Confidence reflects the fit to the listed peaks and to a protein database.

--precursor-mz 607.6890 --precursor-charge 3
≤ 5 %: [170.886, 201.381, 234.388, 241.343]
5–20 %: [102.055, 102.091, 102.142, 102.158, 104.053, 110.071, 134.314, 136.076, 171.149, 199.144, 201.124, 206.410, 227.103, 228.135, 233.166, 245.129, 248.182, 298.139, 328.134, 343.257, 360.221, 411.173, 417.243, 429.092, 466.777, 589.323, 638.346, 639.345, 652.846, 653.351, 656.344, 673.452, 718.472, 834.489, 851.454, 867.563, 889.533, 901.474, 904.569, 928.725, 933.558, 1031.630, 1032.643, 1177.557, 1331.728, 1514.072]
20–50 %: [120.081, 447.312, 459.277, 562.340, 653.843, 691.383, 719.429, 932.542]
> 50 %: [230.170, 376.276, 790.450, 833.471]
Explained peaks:
y1+: 376.276
y2+: 447.312
y3+: 562.340
y4+: 691.383
y5+: 790.450
b2+: 459.277
b4+: 719.429
b5+: 833.471
b6+: 932.542
b3-NH3+: 589.323
int(VV-CO): 171.149
int(VV): 199.144
int(LN): 228.135
E immonium: 102.055
F immonium: 120.081
intact tag: 230.170
Peptide call: [TMT6plex]-TQFLNVVVEDAK[TMT6plex]
Estimated confidence: 0.99
Alternative assignments: none in contention
PTMs: a TMT 6/10/11-plex tag on the N-terminus and a TMT 6/10/11-plex tag on K12
Matched intensity: 58%
Bonds covered: 9 of 11
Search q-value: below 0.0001
Protein: Interferon gamma inducible protein, isoform CRA_a (Ifi47, A6HDU9)
Residues: 409-420
Taxon: Rattus norvegicus
Observed mass: 1820.045 Da
Order not fixed by the main ion series: T1-Q2, F3-L4

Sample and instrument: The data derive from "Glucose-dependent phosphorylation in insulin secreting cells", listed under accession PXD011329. This one is from Rattus norvegicus. Recorded for this sample: strain: INS-1E; material: cell lysate; medium: Krebs-Ringer bicarbonate HEPES buffer; multiplexed conditions: high glucose 16.7 mM and low glucose 2.5 mM at 5, 30 and 60 min. Proteolytic enzyme: trypsin. Source instrument: LTQ Orbitrap Elite.